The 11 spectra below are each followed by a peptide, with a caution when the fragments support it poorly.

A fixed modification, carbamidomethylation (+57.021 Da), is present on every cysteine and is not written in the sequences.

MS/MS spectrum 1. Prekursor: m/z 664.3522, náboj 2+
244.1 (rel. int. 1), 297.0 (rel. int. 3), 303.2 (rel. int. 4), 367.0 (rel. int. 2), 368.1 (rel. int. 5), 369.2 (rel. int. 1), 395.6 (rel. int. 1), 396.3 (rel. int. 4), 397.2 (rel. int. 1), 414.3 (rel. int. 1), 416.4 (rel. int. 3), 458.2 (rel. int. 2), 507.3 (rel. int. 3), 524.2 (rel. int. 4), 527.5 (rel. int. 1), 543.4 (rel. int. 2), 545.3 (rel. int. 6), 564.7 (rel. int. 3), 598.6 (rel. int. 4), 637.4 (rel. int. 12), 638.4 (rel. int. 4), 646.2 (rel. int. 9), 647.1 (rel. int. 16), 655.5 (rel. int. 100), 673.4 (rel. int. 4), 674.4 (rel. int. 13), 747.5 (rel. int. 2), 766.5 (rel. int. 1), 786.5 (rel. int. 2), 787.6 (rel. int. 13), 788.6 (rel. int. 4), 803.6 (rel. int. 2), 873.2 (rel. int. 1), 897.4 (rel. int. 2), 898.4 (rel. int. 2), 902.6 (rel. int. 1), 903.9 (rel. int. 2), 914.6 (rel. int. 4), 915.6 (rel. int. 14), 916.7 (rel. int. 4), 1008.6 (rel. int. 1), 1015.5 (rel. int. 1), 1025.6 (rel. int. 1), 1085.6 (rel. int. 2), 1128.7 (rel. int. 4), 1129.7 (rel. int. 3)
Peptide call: QAN[Deamidated]VQIQEIQR
Probability correct: 40%
Next best: QANVQIQ[Deamidated]EIQR [35%]; QANVQ[Deamidated]IQEIQR [20%]
These differ only in where the modification sits.
Measured neutral mass: 1326.690 Da
Peak assignments for the leading candidate:
y(2): 303.2
y(3): 416.4
y(4): 545.3
y(5): 673.4
y(7): 914.6
y(8)++: 507.3
y(9): 1128.7
b(3)-H2O: 297.0
b(4)-H2O: 396.3
b(5)-H2O: 524.2
b(6)-H2O: 637.4
prec-H2O++: 655.5
y(9) isotope: 1129.7

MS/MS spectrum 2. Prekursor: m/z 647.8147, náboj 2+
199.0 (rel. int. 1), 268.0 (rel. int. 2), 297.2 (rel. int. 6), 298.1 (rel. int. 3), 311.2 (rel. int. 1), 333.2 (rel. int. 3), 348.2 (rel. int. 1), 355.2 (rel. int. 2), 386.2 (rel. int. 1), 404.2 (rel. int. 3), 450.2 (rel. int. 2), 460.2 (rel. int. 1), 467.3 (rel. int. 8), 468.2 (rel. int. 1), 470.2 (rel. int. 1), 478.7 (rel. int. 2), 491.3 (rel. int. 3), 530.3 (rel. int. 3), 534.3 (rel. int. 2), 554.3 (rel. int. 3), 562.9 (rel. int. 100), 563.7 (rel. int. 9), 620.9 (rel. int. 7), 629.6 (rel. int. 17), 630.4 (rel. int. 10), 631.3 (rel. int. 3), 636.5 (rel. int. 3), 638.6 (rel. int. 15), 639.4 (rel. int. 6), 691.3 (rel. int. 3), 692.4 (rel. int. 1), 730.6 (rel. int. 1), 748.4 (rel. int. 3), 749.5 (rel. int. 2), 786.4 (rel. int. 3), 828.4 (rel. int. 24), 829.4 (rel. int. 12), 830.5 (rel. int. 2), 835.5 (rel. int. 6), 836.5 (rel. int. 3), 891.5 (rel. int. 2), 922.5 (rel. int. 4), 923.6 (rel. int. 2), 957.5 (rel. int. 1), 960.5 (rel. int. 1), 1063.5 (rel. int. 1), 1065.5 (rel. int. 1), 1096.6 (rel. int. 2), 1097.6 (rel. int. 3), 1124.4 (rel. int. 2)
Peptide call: [Delta:H(2)C(2)]-ATSSSSGSLSATGR
Probability correct: 85%
Modified residues: an acetaldehyde adduct on the N-terminus | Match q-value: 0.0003 | Measured neutral mass: 1293.615 Da | Residues whose order the peaks leave open: A1-T2, G7-L9, T12-R14
Peak assignments:
y(3): 333.2
y(4): 404.2
y(5): 491.3
y(8): 748.4
y(9): 835.5
y(10): 922.5
y(12): 1096.6
b(10): 891.5
b(4)-H2O: 355.2
b(9)-H2O: 786.4
prec-H2O++: 638.6
y(8) isotope: 749.5
y(9) isotope: 836.5
y(10) isotope: 923.6

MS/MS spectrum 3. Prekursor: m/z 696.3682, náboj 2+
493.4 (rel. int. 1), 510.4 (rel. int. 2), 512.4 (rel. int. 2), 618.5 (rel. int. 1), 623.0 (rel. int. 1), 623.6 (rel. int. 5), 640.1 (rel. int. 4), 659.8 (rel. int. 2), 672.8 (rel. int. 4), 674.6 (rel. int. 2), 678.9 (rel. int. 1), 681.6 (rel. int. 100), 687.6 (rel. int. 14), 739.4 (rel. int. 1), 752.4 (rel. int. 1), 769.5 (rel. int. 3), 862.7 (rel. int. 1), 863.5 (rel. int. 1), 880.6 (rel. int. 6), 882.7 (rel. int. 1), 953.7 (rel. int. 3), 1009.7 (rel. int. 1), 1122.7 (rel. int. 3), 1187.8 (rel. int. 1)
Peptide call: [Delta:H(2)C(2)]-SRLEQEIATYR
Probability correct: 85%
Modified residues: an acetaldehyde adduct on the N-terminus | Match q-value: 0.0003 | Measured neutral mass: 1390.722 Da | Residues whose order the peaks leave open: L3-E4, Q5-E6, T9-R11
Peak assignments:
y(4): 510.4
y(7): 880.6
y(9): 1122.7
y(10)++: 640.1
b(6): 769.5
b(8): 953.7
prec-H2O++: 687.6

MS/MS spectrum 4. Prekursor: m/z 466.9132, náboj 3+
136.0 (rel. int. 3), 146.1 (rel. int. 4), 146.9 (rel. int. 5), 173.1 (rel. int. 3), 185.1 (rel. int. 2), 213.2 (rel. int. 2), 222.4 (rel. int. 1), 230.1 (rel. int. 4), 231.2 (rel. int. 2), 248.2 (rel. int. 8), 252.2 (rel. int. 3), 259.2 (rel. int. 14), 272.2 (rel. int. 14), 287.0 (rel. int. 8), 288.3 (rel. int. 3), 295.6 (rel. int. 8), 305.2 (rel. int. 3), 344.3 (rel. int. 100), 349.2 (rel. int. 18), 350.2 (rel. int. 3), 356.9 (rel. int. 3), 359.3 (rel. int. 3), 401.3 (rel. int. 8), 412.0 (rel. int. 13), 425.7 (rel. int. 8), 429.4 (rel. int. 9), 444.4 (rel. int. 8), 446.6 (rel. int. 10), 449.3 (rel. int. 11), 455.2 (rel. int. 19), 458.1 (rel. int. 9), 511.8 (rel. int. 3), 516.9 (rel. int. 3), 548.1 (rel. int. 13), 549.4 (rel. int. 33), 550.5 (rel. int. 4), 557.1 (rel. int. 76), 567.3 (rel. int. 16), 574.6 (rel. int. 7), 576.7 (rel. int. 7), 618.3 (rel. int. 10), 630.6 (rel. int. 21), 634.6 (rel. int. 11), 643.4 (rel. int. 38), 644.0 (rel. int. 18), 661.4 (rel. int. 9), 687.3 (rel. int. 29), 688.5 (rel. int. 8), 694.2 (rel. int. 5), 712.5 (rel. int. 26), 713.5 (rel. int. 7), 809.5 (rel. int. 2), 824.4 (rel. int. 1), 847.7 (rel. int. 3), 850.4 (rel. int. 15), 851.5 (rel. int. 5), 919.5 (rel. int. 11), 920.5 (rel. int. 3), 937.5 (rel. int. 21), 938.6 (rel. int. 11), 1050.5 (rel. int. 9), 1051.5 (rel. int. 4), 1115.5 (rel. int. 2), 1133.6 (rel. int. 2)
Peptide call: [Delta:H(2)C(2)]-IFREDYSITTK
Probability correct: 80%
Measured neutral mass: 1397.718 Da
Peak assignments:
y(2): 248.2
y(3): 349.2
y(5): 549.4
y(6): 712.5
y(6)++: 356.9
y(9)++: 557.1
y(10)++: 630.6
b(5): 687.3
b(5)++: 344.3
b(6): 850.4
b(6)++: 425.7
b(7): 937.5
b(8): 1050.5
y(2)-H2O: 230.1
y(4)-H2O: 444.4
b(7)-H2O: 919.5
b(8)-H2O++: 516.9
b(9)-H2O: 1133.6
b(9)-H2O++: 567.3
a(2): 259.2
b(4)++ or b(2): 287.0
b(10)-NH3++ or b(10)-H2O++: 618.3
imm(Y): 136.0
y(3) isotope: 350.2
y(5) isotope: 550.5
b(5) isotope: 688.5
y(6) isotope: 713.5
b(6) isotope: 851.5
b(7)-H2O isotope: 920.5
b(7) isotope: 938.6
b(8) isotope: 1051.5

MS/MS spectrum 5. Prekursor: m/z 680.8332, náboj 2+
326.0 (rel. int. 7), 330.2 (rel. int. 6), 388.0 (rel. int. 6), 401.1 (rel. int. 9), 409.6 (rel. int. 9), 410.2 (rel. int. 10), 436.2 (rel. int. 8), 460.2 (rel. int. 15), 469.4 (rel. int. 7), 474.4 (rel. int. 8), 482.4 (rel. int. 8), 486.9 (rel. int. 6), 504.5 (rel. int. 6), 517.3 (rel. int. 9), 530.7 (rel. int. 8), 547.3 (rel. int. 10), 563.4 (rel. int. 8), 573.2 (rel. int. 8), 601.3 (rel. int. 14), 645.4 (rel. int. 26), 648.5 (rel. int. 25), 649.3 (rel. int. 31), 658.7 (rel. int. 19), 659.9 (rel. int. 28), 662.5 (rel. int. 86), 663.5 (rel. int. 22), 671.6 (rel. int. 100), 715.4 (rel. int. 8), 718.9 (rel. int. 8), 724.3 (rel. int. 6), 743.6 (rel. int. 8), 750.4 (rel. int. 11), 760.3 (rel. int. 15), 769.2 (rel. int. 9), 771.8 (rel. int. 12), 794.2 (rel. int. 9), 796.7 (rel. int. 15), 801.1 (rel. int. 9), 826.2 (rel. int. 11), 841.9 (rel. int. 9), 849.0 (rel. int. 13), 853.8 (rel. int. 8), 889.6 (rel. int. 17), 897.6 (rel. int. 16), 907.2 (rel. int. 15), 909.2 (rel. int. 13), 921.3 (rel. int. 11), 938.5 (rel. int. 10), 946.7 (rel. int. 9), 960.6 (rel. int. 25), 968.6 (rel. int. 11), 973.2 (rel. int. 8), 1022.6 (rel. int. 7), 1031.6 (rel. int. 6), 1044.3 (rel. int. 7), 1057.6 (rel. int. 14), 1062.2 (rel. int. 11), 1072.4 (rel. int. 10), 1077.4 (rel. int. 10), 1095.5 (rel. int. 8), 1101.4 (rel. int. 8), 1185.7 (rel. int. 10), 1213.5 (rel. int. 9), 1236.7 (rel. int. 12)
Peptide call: no confident match
Measured neutral mass: 1359.652 Da

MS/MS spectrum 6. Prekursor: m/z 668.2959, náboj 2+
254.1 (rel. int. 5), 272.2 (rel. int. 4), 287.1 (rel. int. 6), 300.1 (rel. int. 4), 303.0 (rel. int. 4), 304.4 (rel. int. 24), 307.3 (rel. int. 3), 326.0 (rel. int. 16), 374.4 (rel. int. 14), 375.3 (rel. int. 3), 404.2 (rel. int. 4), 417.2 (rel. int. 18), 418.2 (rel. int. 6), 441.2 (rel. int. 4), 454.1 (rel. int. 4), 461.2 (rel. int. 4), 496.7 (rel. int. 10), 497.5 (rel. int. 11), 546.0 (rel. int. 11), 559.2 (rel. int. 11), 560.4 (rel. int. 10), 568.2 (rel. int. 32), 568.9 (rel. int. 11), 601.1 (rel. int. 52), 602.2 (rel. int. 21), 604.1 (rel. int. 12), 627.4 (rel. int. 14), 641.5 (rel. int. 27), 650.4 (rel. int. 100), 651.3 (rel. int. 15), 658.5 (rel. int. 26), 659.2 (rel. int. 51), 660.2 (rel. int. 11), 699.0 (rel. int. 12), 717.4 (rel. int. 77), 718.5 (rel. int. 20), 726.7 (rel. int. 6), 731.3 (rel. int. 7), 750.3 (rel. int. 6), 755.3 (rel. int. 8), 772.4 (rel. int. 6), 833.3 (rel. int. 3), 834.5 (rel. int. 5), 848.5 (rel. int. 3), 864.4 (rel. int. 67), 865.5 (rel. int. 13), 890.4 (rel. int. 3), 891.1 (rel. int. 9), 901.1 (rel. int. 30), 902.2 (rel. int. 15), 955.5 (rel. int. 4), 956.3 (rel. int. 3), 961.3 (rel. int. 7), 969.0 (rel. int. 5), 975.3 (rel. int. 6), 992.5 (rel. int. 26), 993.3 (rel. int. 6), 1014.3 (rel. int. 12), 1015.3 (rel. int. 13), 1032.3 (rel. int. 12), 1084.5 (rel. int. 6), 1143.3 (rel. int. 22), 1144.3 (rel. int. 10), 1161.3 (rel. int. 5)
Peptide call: EAE[Methyl]QM[Oxidation]GNELER
Probability correct: 85%
Modified residues: methylation on E3 and oxidation on M5 | Formula: C52H86N16O23S | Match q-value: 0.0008 | Measured neutral mass: 1334.577 Da | Residues whose order the peaks leave open: G6-E8, E10-R11
Peak assignments:
y(2): 304.4
y(3): 417.2
y(6): 717.4
y(7): 864.4
y(8): 992.5
y(8)++: 496.7
y(9)++: 568.2
y(10)++: 604.1
b(9): 1032.3
y(2)-NH3: 287.1
y(8)-NH3: 975.3
b(3)-H2O: 326.0
b(4)-H2O: 454.1
b(5)-H2O: 601.1
b(7)-H2O: 772.4
b(9)-H2O: 1014.3
b(9)-NH3: 1015.3
prec-H2O++: 659.2
y(3) isotope: 418.2
b(5)-H2O isotope: 602.2
y(6) isotope: 718.5
y(7) isotope: 865.5

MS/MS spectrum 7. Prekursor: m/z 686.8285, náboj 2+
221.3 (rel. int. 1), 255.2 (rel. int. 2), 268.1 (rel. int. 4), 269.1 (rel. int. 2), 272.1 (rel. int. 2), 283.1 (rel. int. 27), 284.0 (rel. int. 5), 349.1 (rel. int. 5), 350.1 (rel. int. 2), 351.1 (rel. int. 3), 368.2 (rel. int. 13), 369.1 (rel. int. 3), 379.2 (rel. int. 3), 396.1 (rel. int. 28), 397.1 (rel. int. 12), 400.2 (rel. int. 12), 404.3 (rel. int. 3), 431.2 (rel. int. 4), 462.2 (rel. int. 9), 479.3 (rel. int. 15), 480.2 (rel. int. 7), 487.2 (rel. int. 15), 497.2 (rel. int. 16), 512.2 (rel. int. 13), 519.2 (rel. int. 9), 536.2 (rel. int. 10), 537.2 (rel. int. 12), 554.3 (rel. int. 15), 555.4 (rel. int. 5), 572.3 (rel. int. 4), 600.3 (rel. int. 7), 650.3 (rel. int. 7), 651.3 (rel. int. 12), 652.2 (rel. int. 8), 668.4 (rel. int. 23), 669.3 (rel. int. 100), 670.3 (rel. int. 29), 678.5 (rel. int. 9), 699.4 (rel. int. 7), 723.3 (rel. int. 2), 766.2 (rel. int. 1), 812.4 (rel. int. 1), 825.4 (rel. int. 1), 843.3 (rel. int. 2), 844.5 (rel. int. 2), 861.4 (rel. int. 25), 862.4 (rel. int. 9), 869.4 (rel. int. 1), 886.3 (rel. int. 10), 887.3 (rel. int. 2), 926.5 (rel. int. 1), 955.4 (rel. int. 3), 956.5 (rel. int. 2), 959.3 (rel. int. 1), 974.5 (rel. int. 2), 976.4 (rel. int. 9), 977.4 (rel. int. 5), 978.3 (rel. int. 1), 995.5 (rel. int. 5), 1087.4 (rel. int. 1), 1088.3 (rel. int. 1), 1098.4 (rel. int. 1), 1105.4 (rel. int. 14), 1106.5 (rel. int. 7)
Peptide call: [Delta:H(2)C(2)]-LQEDPNYSPQR
Probability correct: 85%
Modified residues: an acetaldehyde adduct on the N-terminus | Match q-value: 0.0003 | Measured neutral mass: 1371.642 Da | Residues whose order the peaks leave open: L1-Q2, P5-N6, P9-R11
Peak assignments:
y(3): 400.2
y(4): 487.2
y(5): 650.3
y(7): 861.4
y(7)++: 431.2
y(8): 976.4
y(9): 1105.4
b(2): 268.1
b(3): 397.1
b(4): 512.2
b(6): 723.3
b(7): 886.3
y(9)-H2O: 1087.4
b(3)-H2O: 379.2
b(8)-H2O: 955.4
y(7) isotope: 862.4
b(7) isotope: 887.3
b(8)-H2O isotope: 956.5
y(8) isotope: 977.4
y(9) isotope: 1106.5

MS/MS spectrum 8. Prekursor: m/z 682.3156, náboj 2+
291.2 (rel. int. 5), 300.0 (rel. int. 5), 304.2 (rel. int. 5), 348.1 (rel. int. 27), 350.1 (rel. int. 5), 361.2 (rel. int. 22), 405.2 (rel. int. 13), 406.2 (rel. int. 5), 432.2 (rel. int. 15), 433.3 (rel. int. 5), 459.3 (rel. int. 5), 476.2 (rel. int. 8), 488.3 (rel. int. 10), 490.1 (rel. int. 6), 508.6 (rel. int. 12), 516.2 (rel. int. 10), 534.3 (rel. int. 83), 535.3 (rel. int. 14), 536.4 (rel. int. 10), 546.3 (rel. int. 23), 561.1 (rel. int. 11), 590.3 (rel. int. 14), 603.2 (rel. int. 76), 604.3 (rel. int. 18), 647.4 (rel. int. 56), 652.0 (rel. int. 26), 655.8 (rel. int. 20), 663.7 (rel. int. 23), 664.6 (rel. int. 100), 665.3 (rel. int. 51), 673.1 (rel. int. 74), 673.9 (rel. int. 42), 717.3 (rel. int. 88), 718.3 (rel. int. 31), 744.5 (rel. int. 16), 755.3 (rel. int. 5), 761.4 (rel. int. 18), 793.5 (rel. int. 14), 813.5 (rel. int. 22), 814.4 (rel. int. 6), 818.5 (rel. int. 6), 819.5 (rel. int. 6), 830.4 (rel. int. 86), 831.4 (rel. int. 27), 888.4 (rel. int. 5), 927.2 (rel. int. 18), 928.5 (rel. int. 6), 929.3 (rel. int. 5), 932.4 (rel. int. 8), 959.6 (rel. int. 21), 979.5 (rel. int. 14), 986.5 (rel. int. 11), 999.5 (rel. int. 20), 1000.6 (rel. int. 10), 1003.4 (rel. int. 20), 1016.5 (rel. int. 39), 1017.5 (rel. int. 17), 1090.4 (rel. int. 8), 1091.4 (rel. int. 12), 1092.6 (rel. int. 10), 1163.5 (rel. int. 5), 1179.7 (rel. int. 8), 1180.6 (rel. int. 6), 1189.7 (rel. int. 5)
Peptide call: [Delta:H(2)C(2)]-TGYGELNGNAGER
Probability correct: 90%
Modified residues: an acetaldehyde adduct on the N-terminus | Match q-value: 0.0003 | Measured neutral mass: 1362.617 Da | Residues whose order the peaks leave open: T1-G2
Peak assignments:
y(2): 304.2
y(3): 361.2
y(4): 432.2
y(5): 546.3
y(6): 603.2
y(7): 717.3
y(8): 830.4
y(9): 959.6
y(10): 1016.5
y(11): 1179.7
y(11)++: 590.3
b(3): 348.1
b(4): 405.2
b(5): 534.3
b(6): 647.4
b(7): 761.4
b(8): 818.5
b(9): 932.4
b(10): 1003.4
b(12): 1189.7
y(10)-NH3: 999.5
b(5)-H2O: 516.2
b(10)-NH3: 986.5
prec-H2O++: 673.1
b(4) isotope: 406.2
y(4) isotope: 433.3
b(5) isotope: 535.3
y(6) isotope: 604.3
y(7) isotope: 718.3
y(8) isotope: 831.4
y(10)-NH3 isotope: 1000.6
y(10) isotope: 1017.5
y(11) isotope: 1180.6

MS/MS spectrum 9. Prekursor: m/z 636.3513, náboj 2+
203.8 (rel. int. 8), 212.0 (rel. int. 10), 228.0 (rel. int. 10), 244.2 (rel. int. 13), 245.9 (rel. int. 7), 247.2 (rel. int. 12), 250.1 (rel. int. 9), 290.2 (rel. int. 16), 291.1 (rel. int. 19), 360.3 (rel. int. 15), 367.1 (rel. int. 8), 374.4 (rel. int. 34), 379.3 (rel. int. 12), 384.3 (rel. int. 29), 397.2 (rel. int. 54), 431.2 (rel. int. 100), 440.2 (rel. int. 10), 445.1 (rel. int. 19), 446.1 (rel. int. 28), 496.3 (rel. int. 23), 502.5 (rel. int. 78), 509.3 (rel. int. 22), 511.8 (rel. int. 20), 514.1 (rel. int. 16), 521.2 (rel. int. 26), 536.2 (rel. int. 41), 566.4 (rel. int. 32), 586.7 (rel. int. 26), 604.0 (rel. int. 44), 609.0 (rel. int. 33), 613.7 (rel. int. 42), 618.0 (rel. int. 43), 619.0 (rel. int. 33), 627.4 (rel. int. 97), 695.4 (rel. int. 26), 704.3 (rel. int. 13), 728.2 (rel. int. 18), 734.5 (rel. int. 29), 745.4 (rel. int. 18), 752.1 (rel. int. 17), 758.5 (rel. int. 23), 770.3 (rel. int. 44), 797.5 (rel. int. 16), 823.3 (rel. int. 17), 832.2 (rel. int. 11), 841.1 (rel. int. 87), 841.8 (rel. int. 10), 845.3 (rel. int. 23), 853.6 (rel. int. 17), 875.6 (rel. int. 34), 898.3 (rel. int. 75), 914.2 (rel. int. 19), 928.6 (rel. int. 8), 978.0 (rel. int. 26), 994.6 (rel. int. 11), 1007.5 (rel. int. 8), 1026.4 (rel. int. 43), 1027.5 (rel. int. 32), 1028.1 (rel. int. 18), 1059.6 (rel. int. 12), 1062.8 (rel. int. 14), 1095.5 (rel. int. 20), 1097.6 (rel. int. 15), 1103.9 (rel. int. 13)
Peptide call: SIEALLE[Methyl]AGQAR
Probability correct: 90%
Modified residues: methylation on E7 | Formula: C54H94N16O19 | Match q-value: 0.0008 | Measured neutral mass: 1270.688 Da | Residues whose order the peaks leave open: S1-I2, E3-L5, L6-E7
Peak assignments:
y(2): 245.9
y(3): 374.4
y(4): 431.2
y(7): 758.5
y(10)++: 536.2
b(5): 514.1
b(7): 770.3
b(9): 898.3
b(10): 1026.4
b(11): 1097.6
y(2)-H2O: 228.0
b(5)-H2O: 496.3
b(8)-H2O: 823.3
prec-H2O++: 627.4
b(10) isotope: 1027.5

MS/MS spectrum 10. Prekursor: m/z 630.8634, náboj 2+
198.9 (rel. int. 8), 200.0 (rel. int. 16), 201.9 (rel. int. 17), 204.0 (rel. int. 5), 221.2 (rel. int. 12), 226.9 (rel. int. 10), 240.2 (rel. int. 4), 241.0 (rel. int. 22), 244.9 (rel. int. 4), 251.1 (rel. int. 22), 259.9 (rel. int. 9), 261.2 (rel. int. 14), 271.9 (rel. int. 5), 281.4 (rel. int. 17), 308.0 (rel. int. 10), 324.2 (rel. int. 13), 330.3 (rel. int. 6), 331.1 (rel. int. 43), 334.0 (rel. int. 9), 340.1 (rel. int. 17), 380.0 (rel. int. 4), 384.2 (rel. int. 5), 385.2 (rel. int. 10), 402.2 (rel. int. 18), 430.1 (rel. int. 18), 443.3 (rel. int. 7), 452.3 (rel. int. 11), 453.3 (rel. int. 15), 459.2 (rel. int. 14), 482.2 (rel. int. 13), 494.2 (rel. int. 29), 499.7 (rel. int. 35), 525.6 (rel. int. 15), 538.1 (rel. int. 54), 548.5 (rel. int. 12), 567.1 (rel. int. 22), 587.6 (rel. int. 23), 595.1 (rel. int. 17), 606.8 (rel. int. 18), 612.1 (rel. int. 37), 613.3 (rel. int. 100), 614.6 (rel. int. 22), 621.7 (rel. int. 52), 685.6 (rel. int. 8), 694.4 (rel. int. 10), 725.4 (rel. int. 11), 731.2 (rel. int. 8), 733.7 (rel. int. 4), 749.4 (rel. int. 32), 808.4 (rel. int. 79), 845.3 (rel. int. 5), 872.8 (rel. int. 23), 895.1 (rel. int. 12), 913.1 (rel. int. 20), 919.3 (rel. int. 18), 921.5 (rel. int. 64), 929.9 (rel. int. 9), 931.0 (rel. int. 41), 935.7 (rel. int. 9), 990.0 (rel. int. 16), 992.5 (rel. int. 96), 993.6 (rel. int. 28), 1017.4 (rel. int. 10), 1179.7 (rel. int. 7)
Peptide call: [Acetyl]-LLALNSLYSPK
Probability correct: 85%
Modified residues: acetylation on the N-terminus | Formula: C59H97N13O17 | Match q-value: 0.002 | Measured neutral mass: 1259.712 Da | Residues whose order the peaks leave open: L1-L2, S6-L7, P10-K11
Peak assignments:
y(3): 331.1
y(4): 494.2
y(6): 694.4
y(7): 808.4
y(8): 921.5
y(9): 992.5
b(3): 340.1
b(4): 453.3
b(9): 1017.4
b(2)-H2O: 251.1
b(7)-H2O: 749.4
a(2): 241.0
prec-H2O++: 621.7
y(9) isotope: 993.6

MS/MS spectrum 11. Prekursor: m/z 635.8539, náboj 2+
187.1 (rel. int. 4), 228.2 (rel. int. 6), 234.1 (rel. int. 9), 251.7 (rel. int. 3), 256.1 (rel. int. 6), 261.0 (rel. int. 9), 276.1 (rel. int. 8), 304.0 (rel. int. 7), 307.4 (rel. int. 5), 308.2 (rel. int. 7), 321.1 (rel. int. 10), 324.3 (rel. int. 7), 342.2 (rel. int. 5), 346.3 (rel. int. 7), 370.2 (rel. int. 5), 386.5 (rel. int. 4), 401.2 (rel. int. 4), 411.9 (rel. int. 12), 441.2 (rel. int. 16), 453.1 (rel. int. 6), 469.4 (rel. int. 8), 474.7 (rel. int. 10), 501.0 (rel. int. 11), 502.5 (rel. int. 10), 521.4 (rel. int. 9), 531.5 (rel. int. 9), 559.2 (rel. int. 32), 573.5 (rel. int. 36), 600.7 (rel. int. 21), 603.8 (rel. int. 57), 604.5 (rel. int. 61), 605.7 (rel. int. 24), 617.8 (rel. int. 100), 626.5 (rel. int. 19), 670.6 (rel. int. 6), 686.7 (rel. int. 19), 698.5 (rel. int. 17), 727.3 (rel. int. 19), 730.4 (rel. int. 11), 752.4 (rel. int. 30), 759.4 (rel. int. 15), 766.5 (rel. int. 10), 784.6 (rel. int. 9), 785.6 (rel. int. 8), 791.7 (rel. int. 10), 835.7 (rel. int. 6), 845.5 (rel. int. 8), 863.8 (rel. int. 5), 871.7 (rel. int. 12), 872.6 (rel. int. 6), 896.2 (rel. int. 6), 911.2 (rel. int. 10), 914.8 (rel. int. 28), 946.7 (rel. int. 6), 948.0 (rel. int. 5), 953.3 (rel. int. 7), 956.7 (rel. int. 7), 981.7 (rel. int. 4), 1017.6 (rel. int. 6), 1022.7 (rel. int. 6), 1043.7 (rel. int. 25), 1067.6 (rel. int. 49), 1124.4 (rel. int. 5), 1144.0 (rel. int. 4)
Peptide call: unassigned
Measured neutral mass: 1269.693 Da

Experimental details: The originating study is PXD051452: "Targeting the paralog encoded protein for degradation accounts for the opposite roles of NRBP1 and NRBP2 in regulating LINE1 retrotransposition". Species: Homo sapiens. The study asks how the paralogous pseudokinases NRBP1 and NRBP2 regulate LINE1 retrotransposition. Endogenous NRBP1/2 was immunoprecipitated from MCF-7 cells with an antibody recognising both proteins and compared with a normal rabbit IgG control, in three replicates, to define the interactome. enzyme=trypsin. Fragment masses are of low resolution, good to about 0.5 m/z.